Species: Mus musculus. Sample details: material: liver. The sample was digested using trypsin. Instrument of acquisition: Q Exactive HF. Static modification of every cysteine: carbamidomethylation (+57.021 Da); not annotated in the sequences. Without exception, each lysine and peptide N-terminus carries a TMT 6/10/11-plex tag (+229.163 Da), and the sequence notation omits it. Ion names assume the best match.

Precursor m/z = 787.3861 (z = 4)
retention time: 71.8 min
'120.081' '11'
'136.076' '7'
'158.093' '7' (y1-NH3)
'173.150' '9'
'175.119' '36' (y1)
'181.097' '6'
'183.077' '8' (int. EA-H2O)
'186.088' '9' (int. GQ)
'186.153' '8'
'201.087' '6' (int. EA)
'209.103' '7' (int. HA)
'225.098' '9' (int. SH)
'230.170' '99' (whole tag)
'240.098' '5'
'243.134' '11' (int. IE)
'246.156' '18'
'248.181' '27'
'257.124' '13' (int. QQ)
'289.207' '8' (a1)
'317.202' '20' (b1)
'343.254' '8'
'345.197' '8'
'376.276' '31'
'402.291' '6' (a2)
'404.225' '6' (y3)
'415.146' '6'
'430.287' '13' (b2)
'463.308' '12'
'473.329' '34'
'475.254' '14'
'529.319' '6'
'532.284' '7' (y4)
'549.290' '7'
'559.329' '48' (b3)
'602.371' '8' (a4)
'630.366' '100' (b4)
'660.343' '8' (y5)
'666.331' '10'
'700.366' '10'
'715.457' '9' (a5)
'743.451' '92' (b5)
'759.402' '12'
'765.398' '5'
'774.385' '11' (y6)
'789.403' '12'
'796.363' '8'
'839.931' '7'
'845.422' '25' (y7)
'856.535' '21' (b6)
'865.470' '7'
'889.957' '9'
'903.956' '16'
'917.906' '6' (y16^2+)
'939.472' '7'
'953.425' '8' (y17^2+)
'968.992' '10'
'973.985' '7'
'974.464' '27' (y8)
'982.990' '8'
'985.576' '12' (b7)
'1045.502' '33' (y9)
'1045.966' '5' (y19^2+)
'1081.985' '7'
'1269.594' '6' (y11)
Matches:
#1 SIEALLEAGQAQDTQASHAEANQQQTR plus a sodium ion in place of a proton (+21.982 Da), site not determined: 0.90